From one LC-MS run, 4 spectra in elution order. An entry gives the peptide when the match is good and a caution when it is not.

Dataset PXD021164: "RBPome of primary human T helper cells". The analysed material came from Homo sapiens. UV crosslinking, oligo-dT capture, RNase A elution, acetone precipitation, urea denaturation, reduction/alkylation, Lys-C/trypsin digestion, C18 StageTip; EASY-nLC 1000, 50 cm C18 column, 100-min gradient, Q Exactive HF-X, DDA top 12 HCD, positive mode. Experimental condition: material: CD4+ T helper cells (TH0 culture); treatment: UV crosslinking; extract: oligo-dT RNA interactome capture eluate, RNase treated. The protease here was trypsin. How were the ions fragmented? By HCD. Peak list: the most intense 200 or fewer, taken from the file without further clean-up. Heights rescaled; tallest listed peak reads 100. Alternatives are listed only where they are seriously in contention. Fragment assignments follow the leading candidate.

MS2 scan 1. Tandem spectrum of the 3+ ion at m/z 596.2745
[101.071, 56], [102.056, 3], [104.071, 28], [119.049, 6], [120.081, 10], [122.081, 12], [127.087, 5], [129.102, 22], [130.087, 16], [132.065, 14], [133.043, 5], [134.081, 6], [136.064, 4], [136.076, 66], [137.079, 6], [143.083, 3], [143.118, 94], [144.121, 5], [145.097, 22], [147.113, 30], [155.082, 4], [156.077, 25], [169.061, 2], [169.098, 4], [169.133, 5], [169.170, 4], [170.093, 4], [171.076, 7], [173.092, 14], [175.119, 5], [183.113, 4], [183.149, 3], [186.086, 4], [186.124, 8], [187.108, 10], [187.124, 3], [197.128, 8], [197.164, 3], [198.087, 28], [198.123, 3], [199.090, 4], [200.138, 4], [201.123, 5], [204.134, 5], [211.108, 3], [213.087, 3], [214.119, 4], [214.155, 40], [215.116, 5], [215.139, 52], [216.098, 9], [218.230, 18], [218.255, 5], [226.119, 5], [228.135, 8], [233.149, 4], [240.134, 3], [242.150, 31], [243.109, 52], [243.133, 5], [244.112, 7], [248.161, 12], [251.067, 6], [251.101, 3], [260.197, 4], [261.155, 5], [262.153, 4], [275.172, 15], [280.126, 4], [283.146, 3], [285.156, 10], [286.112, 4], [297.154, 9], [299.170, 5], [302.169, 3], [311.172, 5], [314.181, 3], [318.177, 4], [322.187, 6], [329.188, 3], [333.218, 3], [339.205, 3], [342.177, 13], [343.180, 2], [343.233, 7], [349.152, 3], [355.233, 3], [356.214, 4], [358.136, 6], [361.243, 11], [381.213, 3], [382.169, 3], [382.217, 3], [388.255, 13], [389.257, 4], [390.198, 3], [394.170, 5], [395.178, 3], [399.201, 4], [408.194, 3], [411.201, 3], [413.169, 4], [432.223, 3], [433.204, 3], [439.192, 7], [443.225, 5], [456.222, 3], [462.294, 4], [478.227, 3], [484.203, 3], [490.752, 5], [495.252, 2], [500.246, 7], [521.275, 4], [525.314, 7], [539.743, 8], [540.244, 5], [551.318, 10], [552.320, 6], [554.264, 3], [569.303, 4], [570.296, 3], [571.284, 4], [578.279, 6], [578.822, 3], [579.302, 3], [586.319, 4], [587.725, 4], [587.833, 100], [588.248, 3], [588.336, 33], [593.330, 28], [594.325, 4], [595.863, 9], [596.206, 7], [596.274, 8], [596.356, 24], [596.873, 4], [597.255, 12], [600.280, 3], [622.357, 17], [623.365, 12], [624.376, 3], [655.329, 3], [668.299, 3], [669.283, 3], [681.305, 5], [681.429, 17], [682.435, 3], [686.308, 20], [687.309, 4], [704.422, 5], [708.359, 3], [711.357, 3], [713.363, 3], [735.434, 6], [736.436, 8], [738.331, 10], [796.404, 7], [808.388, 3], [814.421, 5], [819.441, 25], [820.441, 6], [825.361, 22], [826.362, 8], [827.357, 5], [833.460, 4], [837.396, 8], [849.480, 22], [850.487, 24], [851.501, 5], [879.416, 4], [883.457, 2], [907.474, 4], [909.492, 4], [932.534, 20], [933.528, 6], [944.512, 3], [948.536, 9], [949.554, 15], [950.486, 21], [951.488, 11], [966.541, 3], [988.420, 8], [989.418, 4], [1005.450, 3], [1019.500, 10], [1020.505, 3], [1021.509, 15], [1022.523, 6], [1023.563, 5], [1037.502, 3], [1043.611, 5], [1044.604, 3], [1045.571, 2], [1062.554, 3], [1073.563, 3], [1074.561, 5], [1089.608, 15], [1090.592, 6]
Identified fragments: 101.071 a(1), 129.102 y(1)-H2O, 130.087 y(1)-NH3, 133.043 Imm-C(cam), 136.076 Imm-Y, 137.079 Imm-Y+i, 147.113 y(1), 198.087 b(2)-H2O, 199.090 b(2)-H2O+i, 216.098 b(2), 243.109 int. NGA, 244.112 int. NGA+i, 260.197 y(2), 285.156 int. LNG, 311.172 b(3)-H2O, 343.233 y(3)-H2O, 358.136 int. NGAD, 361.243 y(3), 443.225 b(4), 500.246 b(5), 521.275 y(4), 571.284 b(6), 596.274 precursor^3, 668.299 b(7)-H2O, 669.283 b(7)-NH3, 681.305 y(5), 686.308 b(7), 687.309 b(7)+i, 738.331 y(6), 825.361 y(7), 826.362 y(7)+i, 988.420 y(8), 989.418 y(8)+i
Matches:
* (cam)-ASLNGADIYSGC(cam)C(cam)TLK [leaning, 75%]

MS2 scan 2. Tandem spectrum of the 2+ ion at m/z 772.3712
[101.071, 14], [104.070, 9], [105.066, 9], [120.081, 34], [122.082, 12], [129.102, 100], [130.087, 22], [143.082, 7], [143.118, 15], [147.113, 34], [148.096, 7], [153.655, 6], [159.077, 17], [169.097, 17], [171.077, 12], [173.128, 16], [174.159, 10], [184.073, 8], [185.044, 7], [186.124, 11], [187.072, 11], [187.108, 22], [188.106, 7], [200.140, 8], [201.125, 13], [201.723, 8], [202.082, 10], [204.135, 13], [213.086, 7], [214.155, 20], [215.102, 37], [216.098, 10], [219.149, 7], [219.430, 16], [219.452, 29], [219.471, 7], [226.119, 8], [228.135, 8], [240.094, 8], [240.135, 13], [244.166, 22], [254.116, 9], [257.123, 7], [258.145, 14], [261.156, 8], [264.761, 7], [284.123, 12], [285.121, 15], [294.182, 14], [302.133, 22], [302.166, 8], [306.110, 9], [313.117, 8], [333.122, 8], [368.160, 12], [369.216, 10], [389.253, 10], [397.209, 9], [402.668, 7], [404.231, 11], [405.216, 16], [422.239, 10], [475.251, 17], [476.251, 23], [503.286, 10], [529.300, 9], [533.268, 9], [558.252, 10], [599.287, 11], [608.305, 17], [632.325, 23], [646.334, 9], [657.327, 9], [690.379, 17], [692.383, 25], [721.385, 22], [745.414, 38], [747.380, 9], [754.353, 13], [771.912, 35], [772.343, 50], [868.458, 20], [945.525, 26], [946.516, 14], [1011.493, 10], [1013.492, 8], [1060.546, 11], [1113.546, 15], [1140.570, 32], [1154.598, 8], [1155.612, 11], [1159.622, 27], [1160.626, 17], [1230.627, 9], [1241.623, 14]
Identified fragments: 101.071 Imm-Q, 120.081 Imm-F, 129.102 y(1)-H2O, 130.087 y(1)-NH3, 147.113 y(1), 184.073 b(3)-H2O, 202.082 b(3), 285.121 b(4)-H2O, 294.182 y(2), 404.231 y(3)-H2O, 405.216 y(3)-NH3, 422.239 y(3), 476.251 int. SQFL, 533.268 y(8)-H2O^2, 608.305 y(4), 721.385 y(5), 868.458 y(6), 1140.570 y(9), 1241.623 y(10)
Matches:
* GGSTTGSQFLE(cam)QFK [fairly confident, 90%]
Mass error: -2.3 ppm; Intensity explained: 29%; Order taken from the database: G1-S3, G6-Q8

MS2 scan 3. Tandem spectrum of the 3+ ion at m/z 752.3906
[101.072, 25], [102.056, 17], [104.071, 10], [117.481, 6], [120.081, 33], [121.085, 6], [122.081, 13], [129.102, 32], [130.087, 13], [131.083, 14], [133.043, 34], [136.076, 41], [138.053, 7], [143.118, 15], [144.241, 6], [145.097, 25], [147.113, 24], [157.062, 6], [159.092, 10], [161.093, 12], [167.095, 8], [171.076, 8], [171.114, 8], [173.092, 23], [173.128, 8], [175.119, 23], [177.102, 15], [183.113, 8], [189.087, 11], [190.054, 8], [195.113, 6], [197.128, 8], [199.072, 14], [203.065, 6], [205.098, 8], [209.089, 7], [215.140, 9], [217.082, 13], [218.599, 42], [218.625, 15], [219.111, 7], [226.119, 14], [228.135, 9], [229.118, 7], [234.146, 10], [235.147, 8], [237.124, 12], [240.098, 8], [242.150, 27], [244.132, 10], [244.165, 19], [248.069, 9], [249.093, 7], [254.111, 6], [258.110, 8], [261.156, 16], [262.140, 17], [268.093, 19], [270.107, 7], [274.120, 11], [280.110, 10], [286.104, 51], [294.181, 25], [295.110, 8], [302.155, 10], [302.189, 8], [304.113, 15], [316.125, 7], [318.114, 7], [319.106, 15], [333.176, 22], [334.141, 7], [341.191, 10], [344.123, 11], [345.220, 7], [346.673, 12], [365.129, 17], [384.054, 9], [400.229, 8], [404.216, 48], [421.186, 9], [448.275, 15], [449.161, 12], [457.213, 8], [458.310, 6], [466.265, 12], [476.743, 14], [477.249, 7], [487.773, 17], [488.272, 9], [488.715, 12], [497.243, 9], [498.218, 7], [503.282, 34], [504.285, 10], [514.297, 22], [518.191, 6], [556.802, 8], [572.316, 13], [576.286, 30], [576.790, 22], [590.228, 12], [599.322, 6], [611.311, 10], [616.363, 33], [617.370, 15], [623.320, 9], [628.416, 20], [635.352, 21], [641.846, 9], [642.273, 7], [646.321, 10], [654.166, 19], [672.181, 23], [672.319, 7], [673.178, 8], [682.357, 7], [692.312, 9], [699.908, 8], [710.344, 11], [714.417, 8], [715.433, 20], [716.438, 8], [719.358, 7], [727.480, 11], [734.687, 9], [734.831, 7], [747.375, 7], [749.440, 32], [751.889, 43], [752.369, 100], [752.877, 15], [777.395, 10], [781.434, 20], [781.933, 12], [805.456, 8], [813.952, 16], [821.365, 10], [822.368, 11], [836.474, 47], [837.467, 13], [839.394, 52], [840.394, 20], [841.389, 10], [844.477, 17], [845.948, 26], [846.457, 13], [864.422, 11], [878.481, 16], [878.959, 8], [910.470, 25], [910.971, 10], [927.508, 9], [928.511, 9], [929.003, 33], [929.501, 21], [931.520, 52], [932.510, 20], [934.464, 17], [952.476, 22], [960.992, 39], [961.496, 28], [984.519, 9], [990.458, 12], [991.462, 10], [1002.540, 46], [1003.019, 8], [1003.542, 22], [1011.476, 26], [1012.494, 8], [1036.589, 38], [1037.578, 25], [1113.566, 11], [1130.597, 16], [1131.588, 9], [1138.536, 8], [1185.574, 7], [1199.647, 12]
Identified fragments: 101.072 Imm-Q, 102.056 Imm-E, 129.102 y(1)-H2O, 130.087 y(1)-NH3, 145.097 a(2), 147.113 y(1), 167.095 y(3)^2, 173.092 b(2), 242.150 a(3), 244.132 y(2)-H2O, 258.110 int. AAD, 262.140 y(2), 294.181 int. PPV, 316.125 int. NNS, 333.176 y(3), 404.216 y(4), 466.265 b(5), 503.282 y(5), 504.285 y(5)+i, 556.802 y(11)-H2O^2, 616.363 y(6), 617.370 y(6)+i, 715.433 y(7), 716.438 y(7)+i, 777.395 b(8)-H2O, 844.477 y(8), 864.422 b(9)-H2O, 931.520 y(9), 984.519 y(10)-H2O, 1002.540 y(10), 1003.542 y(10)+i, 1011.476 b(10), 1113.566 y(11)-NH3, 1130.597 y(11)
Matches:
* TAPPVTNNSEIQASEVLVAADK at M+1 [confident, 99%]
Intensity explained: 25%; Order taken from the database: T1-A2, P3-V5, T6-E10

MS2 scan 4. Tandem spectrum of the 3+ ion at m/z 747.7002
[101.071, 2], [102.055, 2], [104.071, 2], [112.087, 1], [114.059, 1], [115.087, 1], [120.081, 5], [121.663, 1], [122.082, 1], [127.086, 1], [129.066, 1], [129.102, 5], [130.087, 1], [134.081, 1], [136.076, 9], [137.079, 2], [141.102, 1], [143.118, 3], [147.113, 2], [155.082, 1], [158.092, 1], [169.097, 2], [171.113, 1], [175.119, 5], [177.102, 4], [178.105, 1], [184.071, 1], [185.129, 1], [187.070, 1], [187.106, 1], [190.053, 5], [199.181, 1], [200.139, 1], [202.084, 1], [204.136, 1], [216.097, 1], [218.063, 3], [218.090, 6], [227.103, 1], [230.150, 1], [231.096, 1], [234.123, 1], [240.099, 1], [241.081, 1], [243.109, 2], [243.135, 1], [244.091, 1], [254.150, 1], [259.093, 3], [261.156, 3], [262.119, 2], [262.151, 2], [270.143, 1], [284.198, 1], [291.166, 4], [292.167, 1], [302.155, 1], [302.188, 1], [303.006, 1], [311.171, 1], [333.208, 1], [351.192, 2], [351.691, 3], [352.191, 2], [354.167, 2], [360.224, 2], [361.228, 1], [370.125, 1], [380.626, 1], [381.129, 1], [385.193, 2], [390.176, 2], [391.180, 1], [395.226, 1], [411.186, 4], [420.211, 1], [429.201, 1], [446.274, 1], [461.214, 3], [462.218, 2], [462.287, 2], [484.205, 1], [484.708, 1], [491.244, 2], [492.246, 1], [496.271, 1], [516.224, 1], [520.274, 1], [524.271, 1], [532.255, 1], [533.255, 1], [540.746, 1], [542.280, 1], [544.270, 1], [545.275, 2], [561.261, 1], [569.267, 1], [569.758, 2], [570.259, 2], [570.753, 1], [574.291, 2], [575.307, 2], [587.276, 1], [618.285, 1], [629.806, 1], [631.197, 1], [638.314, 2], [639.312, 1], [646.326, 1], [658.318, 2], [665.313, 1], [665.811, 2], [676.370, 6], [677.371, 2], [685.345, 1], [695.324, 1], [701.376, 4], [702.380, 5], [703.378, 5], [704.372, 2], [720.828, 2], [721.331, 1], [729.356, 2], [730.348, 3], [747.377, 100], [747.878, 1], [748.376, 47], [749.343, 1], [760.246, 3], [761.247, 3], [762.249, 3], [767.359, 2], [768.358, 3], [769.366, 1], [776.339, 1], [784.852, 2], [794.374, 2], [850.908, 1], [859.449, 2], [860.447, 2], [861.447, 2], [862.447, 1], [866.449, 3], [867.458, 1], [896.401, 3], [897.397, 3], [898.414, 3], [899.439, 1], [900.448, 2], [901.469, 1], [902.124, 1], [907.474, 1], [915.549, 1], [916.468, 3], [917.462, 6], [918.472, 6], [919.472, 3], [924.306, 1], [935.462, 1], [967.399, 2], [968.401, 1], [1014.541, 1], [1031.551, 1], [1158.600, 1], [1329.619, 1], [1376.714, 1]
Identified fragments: 101.071 Imm-Q, 102.055 a(1), 112.087 Imm-R-NH3, 136.076 Imm-Y, 137.079 Imm-Y+i, 158.092 y(1)-NH3, 175.119 y(1), 231.096 a(2), 241.081 b(2)-H2O, 259.093 b(2), 262.151 y(2), 284.198 int. LGL, 354.167 b(3)-H2O, 411.186 b(4)-H2O, 429.201 b(4), 446.274 y(4), 524.271 b(5)-H2O, 542.280 b(5), 575.307 y(5), 629.806 y(10)^2, 665.313 y(11)^2, 665.811 y(11)^2+i, 720.828 y(12)-NH3^2, 721.331 y(12)-NH3^2+i, 729.356 y(12)^2, 784.852 y(13)-H2O^2, 866.449 y(7), 867.458 y(7)+i, 898.414 b(15)^2, 935.462 y(16)^2, 1329.619 y(11)
Matches:
* EELGLIEQAYDNPH(cam)EALSR [leaning, 70%]